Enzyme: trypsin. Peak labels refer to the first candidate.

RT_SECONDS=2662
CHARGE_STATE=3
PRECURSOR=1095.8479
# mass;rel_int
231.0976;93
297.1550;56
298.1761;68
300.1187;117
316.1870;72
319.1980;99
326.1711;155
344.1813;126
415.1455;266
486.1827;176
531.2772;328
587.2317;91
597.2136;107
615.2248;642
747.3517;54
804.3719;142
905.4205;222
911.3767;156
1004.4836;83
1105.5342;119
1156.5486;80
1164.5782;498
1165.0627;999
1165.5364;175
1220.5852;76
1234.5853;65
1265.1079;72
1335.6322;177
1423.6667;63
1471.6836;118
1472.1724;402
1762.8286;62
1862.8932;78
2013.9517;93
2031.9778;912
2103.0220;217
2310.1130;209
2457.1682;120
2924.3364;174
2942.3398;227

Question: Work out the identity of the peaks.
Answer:
319.20 y3
531.28 y5
747.35 y7
804.37 y8
905.42 y9
1004.48 y10
1105.53 y11
1234.59 y12
1335.63 y13
1762.83 y17
2031.98 y20
2103.02 y21
1164.58 y24(2+)
2457.17 y25
2942.34 y30
1471.68 y30(2+)
231.10 b2
344.18 b3
2013.95 y20-H2O
2310.11 y24-H2O
1220.59 y25-NH3(2+)
2924.34 y30-H2O
326.17 b3-H2O
316.19 a3
297.16 int PGAA
298.18 int LPS
300.12 int PSD
415.15 int PSDD
486.18 int PSDDA
615.22 int PSDDAE

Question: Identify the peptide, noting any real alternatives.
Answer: [Acetyl]-STLPSDDAEPGAAPATANNKTETVTGSEPDTAK
Estimated probability: 99%

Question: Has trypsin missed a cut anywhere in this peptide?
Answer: Cleavage did not occur after K20; the total is 1.